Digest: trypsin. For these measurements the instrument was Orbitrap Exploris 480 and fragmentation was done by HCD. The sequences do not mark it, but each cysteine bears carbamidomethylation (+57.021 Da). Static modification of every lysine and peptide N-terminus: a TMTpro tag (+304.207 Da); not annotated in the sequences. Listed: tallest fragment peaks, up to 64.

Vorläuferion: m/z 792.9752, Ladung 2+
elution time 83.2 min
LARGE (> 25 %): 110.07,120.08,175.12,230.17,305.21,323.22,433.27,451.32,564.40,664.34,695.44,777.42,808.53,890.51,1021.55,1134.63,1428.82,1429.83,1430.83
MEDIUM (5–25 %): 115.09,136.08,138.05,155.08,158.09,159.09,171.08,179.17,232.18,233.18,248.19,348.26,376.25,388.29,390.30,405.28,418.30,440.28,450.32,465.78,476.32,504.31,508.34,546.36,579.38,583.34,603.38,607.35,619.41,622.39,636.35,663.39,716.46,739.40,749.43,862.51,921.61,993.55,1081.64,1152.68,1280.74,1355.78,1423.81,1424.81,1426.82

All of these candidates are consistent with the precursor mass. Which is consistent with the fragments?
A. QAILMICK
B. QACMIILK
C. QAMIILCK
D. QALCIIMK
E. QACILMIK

The peptide is QACILMIK (E). The counts of b and y ions that match are 6 for A, 10 for B, 6 for C, 10 for D and 14 for E.

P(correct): 99%
Identified fragments: 451.32 -> y1, 564.40 -> y2, 695.44 -> y3, 808.53 -> y4, 921.61 -> y5, 1081.64 -> y6, 1152.68 -> y7, 433.27 -> b1, 504.31 -> b2, 664.34 -> b3, 777.42 -> b4, 890.51 -> b5, 1021.55 -> b6, 1134.63 -> b7, 405.28 -> a1, 476.32 -> a2, 636.35 -> a3, 749.43 -> a4, 862.51 -> a5, 993.55 -> a6, 305.21 -> tag ion